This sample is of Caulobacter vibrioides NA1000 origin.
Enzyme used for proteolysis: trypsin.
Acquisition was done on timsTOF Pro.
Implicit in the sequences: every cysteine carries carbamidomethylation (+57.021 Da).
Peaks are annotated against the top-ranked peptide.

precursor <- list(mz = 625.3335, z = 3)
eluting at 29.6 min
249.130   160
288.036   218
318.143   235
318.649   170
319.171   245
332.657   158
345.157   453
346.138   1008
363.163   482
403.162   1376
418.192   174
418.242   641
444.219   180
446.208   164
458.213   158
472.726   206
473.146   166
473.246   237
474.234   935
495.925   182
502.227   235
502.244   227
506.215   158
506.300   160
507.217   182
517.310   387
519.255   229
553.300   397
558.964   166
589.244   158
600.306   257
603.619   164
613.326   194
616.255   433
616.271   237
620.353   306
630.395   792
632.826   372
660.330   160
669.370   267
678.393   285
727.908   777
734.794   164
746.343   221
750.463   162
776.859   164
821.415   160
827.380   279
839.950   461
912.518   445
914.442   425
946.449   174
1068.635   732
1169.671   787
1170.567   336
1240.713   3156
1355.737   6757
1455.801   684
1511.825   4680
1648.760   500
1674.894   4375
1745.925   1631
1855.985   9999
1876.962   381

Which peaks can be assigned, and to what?
- y3 +SGR, 319.171
- y4 +V, 418.242
- y5 +V, 517.310
- y6 +L, 630.395
- y9 +PGQ, 912.518
- y10 +R, 1068.635
- y11 +T, 1169.671
- y12 +A, 1240.713
- y13 +D, 1355.737
- y14 2+ +V, 727.908
- y15 +G, 1511.825
- y16 +Y, 1674.894
- y17 +A, 1745.925
- b3 +QAY, 363.163
- b5 +GV, 519.255
- y13-H2O 2+, 669.370
- b3-H2O, 345.157
- b3-NH3, 346.138
- b4-NH3, 403.162
- b5-NH3, 502.227
- b6-H2O, 616.271
- b9-H2O 2+, 472.726
- int. DATR, 444.219

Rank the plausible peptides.
QAYGVDATRPGQLVVSGR
ID confidence: firm, 99%

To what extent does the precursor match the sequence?
Theoretical m/z 625.3341; mass error -1.0 ppm.

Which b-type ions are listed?
b3 and b5.

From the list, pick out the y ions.
y3, y4, y5, y6, y9, y10, y11, y12, y13, y14, y15, y16 and y17.

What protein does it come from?
Stalk cross-band protein StpC (stpC, A0A0H3CAU4), residues 114 to 131.